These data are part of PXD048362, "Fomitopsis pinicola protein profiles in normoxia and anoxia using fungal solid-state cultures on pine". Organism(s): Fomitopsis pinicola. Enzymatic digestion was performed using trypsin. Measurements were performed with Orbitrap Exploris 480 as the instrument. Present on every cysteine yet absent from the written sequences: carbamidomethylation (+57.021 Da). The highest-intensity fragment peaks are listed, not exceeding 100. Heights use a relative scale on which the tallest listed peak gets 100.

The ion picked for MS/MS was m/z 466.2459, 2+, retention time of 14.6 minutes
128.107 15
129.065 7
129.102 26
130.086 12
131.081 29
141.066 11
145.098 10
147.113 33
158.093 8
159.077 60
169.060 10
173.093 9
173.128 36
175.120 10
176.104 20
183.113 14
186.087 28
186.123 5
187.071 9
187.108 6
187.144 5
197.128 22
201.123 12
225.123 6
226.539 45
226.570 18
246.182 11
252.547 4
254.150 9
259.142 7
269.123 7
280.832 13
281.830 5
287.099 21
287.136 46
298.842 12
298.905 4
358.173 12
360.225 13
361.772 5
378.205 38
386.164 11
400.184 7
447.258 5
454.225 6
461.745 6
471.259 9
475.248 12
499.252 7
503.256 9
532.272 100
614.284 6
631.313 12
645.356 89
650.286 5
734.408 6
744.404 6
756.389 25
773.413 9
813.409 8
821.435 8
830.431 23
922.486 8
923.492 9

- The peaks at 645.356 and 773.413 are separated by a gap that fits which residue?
  The step is 128.057; glutamine (Q) has residue mass 128.059 and matches it.

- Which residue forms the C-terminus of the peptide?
  Lysine, symbol K.

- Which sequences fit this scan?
  TGQLGDNVK
P(correct): 0.99

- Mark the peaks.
  532.272 = y5, 645.356 = y6, 159.077 = b2, 287.136 = b3, 378.205 = y7-H2O^2, 147.113 = y1, 131.081 = a2, 186.087 = int GQ, 129.102 = y1-H2O, 756.389 = y7-NH3, 830.431 = y8, 287.099 = int GDN, 360.225 = y3, 130.086 = y1-NH3, 475.248 = y4, 141.066 = b2-H2O, 246.182 = y2, 386.164 = int GDNV, 773.413 = y7, 158.093 = int GQ-CO, 813.409 = y8-NH3, 269.123 = b3-H2O, 400.184 = int LGDN, 259.142 = a3